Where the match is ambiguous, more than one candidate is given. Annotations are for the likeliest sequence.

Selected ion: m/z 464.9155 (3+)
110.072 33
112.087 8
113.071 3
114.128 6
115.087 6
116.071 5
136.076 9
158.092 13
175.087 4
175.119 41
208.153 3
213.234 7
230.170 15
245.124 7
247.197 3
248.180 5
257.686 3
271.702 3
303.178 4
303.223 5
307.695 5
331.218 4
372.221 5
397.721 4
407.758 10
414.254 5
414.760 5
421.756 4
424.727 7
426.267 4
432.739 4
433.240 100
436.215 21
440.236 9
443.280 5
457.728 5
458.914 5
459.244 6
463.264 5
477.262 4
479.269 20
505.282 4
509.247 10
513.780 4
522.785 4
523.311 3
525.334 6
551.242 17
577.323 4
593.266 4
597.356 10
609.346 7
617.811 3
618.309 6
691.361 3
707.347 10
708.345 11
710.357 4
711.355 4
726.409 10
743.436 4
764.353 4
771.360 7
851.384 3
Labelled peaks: y1 = 175.119 | y4 = 436.215 | y5 = 551.242 | y8 = 764.353 | y9 = 851.384 | b6 = 743.436 | b6²⁺ = 372.221 | b7²⁺ = 421.756 | b8²⁺ = 479.269 | b9²⁺ = 522.785 | y1-NH3 = 158.092 | y2-NH3 = 245.124 | b2-NH3 = 426.267 | b3-NH3 = 525.334 | b6-NH3 = 726.409 | b9-H2O²⁺ = 513.780 | prec-H2O³⁺ = 458.914 | prec-NH3³⁺ = 459.244 | imm R-NH3 = 112.087 | whole tag = 230.170
Plausible peptides:
1. [TMT6plex]-RGVSGGVDSSSR 99%
Mass error: -5.3 ppm; Explained intensity: 36%; Cleavages seen: 7 of 11; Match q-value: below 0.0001; From protein: Transforming acidic coiled-coil containing protein 2 (TACC2, A0A3Q2HTI7); Protein's organism: Equus caballus; Observed mass: 1391.725 Da

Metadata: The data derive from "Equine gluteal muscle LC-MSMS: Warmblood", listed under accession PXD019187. Sample from Equus caballus. Recorded for this sample: strain: Warmblood; material: gluteus medius muscle; mixed groups: myofibrillar myopathy and control horses in one TMT10 set; extract: RIPA buffer protein extract, tryptic peptides. The proteins had been digested by trypsin. Spectrometer: Q Exactive HF.